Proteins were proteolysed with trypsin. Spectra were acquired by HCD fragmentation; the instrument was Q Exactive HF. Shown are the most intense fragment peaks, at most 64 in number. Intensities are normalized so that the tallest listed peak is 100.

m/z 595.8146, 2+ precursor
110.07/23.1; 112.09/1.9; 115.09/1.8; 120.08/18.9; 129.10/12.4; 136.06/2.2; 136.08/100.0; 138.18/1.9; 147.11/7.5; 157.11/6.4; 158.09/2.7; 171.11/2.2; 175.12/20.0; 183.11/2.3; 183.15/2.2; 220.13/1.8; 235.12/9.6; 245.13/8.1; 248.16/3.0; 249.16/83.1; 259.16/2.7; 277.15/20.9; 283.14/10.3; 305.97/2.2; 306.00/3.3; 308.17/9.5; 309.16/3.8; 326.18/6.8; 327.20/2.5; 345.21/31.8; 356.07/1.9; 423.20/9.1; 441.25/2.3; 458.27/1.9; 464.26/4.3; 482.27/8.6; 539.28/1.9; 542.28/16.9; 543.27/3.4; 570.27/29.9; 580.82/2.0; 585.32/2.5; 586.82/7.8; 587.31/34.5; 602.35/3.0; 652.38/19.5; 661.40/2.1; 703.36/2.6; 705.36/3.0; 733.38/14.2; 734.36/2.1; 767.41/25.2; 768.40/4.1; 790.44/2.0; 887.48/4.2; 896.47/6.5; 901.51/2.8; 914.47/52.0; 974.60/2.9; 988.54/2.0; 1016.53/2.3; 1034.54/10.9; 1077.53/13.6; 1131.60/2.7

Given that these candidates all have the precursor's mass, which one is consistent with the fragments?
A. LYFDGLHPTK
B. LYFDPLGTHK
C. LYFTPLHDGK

A
Matched fragment ions of the b and y series: 10 for A, 7 for B and 6 for C.

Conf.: 99%
Matched peaks: y1 at 147.11 | y2 at 248.16 | y3 at 345.21 | y4 at 482.27 | y6 at 652.38 | y7 at 767.41 | y8 at 914.47 | y9 at 1077.53 | y9²⁺ at 539.28 | b2 at 277.15 | y1-H2O at 129.10 | y3-H2O at 327.20 | y4-H2O at 464.26 | y8-H2O at 896.47 | a2 at 249.16 | internal GL at 171.11 | internal HP at 235.12 | internal GLH at 308.17 | internal DGLH at 423.20 | Imm-H at 110.07 | Imm-F at 120.08 | Imm-Y at 136.08